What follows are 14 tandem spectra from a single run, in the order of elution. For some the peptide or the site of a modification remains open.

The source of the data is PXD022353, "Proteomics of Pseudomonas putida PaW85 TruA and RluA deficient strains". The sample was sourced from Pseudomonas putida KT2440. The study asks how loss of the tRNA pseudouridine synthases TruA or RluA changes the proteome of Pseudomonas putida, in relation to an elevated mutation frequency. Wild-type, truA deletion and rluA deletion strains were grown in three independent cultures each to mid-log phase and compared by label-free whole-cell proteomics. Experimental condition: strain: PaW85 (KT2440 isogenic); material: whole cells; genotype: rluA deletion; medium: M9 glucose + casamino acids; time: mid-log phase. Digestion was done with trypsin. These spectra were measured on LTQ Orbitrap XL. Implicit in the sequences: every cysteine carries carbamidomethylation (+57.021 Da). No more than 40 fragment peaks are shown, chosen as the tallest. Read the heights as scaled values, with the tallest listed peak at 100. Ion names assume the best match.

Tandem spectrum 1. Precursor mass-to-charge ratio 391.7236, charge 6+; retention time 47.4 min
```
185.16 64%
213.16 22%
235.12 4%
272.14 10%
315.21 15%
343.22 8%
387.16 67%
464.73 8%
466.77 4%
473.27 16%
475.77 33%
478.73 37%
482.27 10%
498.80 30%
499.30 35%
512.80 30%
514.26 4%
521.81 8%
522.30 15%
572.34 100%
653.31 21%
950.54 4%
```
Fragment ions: [(272.14, "b(2)"), (387.16, "b(3)"), (466.77, "y(9)-H2O^2"), (475.77, "y(9)^2"), (478.73, "b(8)^2"), (482.27, "y(4)"), (950.54, "y(9)")]
Call: RDDVERGQVLVKPGSVKPHTK (high)

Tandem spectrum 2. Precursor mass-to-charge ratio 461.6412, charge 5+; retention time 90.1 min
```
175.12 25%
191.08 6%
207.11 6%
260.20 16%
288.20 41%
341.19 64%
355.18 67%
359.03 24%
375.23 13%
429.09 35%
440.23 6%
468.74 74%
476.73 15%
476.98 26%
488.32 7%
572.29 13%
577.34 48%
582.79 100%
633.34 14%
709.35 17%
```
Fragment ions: [(260.20, "y(2)"), (355.18, "b(6)^2"), (440.23, "b(8)^2"), (468.74, "b(9)^2"), (572.29, "b(5)"), (709.35, "b(6)")]
Call: RVVCGHIGGMSEHKGYYLLK (high)

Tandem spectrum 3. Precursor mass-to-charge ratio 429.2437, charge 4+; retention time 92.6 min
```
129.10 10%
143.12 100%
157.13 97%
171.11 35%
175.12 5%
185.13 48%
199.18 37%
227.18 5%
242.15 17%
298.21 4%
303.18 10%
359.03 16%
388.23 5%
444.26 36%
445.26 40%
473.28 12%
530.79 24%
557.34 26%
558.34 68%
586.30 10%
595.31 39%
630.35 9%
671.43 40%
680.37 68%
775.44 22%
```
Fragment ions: [(143.12, "a(2)"), (157.13, "int(AL-CO)"), (171.11, "b(2)"), (175.12, "y(1)"), (185.13, "int(AL)"), (242.15, "b(3)"), (303.18, "y(2)"), (388.23, "y(6)^2"), (473.28, "y(8)^2"), (530.79, "y(9)^2"), (586.30, "y(10)-H2O^2"), (595.31, "y(10)^2"), (680.37, "y(12)^2"), (775.44, "y(6)")]
Call: AVALGIEDAVSKKEQR (very high)

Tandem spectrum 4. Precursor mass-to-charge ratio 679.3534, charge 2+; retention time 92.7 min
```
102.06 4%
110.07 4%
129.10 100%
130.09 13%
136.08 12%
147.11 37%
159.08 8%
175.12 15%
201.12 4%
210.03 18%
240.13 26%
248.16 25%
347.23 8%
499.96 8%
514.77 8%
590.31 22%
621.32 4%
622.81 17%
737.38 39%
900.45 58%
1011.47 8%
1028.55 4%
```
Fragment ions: [(102.06, "immonium E"), (129.10, "y(1)-H2O"), (130.09, "y(1)-NH3"), (136.08, "immonium Y"), (147.11, "y(1)"), (201.12, "b(2)"), (248.16, "y(2)"), (347.23, "y(3)"), (514.77, "y(9)^2"), (590.31, "y(6)"), (621.32, "b(5)"), (622.81, "y(11)^2"), (737.38, "y(7)"), (900.45, "y(8)"), (1011.47, "b(9)"), (1028.55, "y(9)")]
Call: LSEKYFGADVTK (very high)

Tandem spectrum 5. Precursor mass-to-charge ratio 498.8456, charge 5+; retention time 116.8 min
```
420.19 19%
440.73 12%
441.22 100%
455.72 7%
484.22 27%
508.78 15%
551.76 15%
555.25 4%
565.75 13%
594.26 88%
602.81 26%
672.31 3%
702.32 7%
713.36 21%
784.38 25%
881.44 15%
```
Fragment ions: [(420.19, "b(7)^2"), (455.72, "b(8)^2"), (484.22, "b(9)^2"), (508.78, "y(9)^2"), (555.25, "b(5)"), (565.75, "b(10)^2"), (594.26, "b(11)^2"), (602.81, "y(11)^2"), (672.31, "b(13)^2"), (702.32, "b(6)")]
Call: [Gln->pyro-Glu]-QRGTEFHAGYGVGMGKDHTLFAK (high)

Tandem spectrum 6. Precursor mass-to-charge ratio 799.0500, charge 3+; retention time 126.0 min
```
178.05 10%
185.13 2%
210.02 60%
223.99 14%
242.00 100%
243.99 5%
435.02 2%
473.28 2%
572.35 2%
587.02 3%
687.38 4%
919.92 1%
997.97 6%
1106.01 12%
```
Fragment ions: [(185.13, "b(2)"), (473.28, "y(4)"), (572.35, "y(5)"), (687.38, "y(6)"), (919.92, "y(16)^2"), (997.97, "y(18)^2"), (1106.01, "y(20)^2")]
Call: ALSEGVEYRDASDTDVDVALNR (high)

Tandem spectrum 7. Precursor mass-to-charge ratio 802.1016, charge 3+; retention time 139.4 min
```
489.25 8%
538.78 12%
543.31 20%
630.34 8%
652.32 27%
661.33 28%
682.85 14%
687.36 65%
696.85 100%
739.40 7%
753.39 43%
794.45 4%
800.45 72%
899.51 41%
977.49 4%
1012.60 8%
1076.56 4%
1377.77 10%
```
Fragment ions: [(489.25, "b(10)^2"), (538.78, "b(11)^2"), (543.31, "y(5)"), (630.34, "y(6)"), (652.32, "b(14)-H2O^2"), (661.33, "b(14)^2"), (687.36, "y(7)"), (696.85, "b(15)^2"), (753.39, "b(16)^2"), (800.45, "y(8)"), (899.51, "y(9)"), (977.49, "b(10)"), (1012.60, "y(10)"), (1076.56, "b(11)")]
Call: TGGAFLHHGVVTSGALVIGSPVEAK (high)

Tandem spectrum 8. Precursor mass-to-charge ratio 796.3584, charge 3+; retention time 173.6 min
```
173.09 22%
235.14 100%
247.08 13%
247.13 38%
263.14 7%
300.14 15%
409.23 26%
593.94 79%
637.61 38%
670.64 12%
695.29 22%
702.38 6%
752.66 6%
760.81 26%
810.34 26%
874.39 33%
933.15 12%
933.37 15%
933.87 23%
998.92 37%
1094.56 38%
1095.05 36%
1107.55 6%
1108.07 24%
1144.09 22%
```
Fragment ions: [(235.14, "a(2)"), (247.13, "y(2)"), (263.14, "b(2)"), (874.39, "y(7)"), (998.92, "y(18)^2")]
Call: YVKPSPSDHGGMAWHEMVMDL (low)

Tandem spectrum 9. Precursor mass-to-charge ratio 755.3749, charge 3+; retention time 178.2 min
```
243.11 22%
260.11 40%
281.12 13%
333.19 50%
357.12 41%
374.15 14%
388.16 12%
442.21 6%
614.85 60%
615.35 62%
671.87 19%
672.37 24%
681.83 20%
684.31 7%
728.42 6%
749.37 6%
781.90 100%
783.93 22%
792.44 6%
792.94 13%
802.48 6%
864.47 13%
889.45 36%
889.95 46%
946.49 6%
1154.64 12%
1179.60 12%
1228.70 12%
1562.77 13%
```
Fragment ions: [(243.11, "b(2)"), (333.19, "y(2)"), (357.12, "b(3)-NH3"), (374.15, "b(3)"), (684.31, "b(6)-H2O"), (749.37, "parent-H2O^3"), (781.90, "y(13)^2"), (864.47, "y(6)"), (889.45, "y(15)^2"), (889.95, "y(15)^2 M+1"), (1179.60, "y(9)"), (1562.77, "y(13)")]
Call: QNMISQPSQASEVIFRDWK (high)

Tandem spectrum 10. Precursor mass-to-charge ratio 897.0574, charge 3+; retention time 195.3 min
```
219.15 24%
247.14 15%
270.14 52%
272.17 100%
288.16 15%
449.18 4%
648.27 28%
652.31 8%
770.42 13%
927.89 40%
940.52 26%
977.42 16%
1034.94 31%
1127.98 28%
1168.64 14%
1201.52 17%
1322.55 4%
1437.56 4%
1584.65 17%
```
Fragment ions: [(219.15, "int(VF-CO)"), (247.14, "int(VF)"), (270.14, "b(3)-H2O"), (288.16, "b(3)"), (449.18, "int(FWD)"), (648.27, "y(5)"), (927.89, "y(16)^2"), (977.42, "y(17)^2"), (1034.94, "y(18)^2"), (1127.98, "y(19)^2"), (1201.52, "y(20)^2"), (1322.55, "y(11)"), (1437.56, "y(12)"), (1584.65, "y(13)")]
Call: TSVFWDVGNVFDTNCGNKPDCEK (high)

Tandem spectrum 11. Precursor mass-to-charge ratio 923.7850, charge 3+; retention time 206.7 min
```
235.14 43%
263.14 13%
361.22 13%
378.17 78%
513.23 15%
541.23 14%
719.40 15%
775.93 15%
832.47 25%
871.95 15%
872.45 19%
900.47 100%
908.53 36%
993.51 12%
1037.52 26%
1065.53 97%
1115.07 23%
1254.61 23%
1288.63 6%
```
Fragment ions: [(235.14, "a(2)"), (263.14, "b(2)"), (361.22, "y(3)"), (378.17, "b(3)"), (513.23, "a(4)"), (541.23, "b(4)"), (871.95, "y(16)^2"), (872.45, "y(16)^2 M+1"), (900.47, "y(8)"), (993.51, "y(18)^2"), (1037.52, "y(9)"), (1065.53, "y(20)^2"), (1115.07, "y(21)^2"), (1288.63, "y(12)")]
Call: YVDYVGSWGPMILGHGHPDVLDSVR (high)

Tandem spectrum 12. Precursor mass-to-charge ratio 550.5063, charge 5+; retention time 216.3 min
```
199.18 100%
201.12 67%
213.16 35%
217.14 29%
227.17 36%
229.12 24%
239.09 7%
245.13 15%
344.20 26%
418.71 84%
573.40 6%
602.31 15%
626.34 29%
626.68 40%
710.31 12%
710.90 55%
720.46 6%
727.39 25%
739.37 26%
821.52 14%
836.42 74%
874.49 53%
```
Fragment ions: [(213.16, "b(2)"), (344.20, "b(3)"), (418.71, "y(7)^2"), (602.31, "y(5)"), (626.34, "y(16)^3"), (626.68, "y(16)^3 M+1"), (739.37, "y(6)"), (836.42, "y(7)")]
Call: LVMLLTNSPSIRDVILFPHMRPQA (high)

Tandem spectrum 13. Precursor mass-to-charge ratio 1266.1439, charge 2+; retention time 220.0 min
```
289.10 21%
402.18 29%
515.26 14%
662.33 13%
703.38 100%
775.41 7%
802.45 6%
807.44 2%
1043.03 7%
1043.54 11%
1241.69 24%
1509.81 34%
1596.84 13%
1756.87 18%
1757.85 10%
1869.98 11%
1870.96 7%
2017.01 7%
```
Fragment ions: [(289.10, "b(2)"), (402.18, "b(3)"), (515.26, "b(4)"), (662.33, "b(5)"), (703.38, "y(6)"), (775.41, "b(6)"), (802.45, "y(7)"), (1241.69, "y(12)"), (1509.81, "y(15)"), (1596.84, "y(16)"), (1756.87, "y(17)"), (2017.01, "y(19)")]
Call: CQILFLCSPGNPTGALVPMNTLK (high)

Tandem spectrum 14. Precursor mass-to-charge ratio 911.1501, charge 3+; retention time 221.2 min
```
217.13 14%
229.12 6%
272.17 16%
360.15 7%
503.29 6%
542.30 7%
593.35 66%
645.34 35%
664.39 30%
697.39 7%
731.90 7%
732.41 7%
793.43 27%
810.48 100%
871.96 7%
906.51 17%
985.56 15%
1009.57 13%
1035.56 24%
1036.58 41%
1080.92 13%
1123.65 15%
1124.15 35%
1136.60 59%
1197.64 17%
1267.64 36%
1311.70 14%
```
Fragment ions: [(593.35, "y(5)"), (664.39, "y(6)"), (697.39, "b(7)"), (731.90, "b(14)^2"), (793.43, "y(7)"), (810.48, "b(8)"), (906.51, "y(8)"), (1035.56, "y(9)"), (1036.58, "b(10)")]
Call: LRDALGALPELQNAM[Oxidation]SELEAPHLAR (high)